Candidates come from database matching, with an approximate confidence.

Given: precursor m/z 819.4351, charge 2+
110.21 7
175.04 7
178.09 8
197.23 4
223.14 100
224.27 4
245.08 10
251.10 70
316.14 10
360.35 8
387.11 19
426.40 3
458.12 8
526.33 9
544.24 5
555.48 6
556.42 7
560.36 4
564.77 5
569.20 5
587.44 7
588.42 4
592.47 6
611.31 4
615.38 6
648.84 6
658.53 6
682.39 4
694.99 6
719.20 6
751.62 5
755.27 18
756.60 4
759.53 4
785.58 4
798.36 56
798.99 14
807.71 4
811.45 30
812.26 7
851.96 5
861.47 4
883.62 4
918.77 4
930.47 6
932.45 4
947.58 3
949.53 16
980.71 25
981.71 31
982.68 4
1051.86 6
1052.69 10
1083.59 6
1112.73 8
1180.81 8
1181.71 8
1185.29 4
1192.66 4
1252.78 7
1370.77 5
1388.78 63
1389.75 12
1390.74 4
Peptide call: (carb)-SGGAAAEAPKAEPIAVR
Posterior probability: 0.85
Mods: carbamylation on the N-terminus
Formula: C69H116N22O24
Theoretical neutral mass: 1636.8533 Da
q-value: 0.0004
Measured neutral mass: 1636.856 Da
Annotated peaks: 175.04 (y1), 555.48 (y5), 980.71 (y9), 526.33 (y10++), 245.08 (b3), 316.14 (b4), 387.11 (b5), 458.12 (b6), 1083.59 (b12), 569.20 (b7-H2O), 755.27 (b9 or y7)

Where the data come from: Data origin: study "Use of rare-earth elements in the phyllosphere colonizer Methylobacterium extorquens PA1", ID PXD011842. Biological source: Methylorubrum extorquens PA1. Sample conditions: strain: PA1; material: bacterial cells. Peptides were generated by digestion with trypsin. Instrument and fragmentation method: Orbitrap Fusion, HCD. Fragment m/z values are accurate only to about 0.5.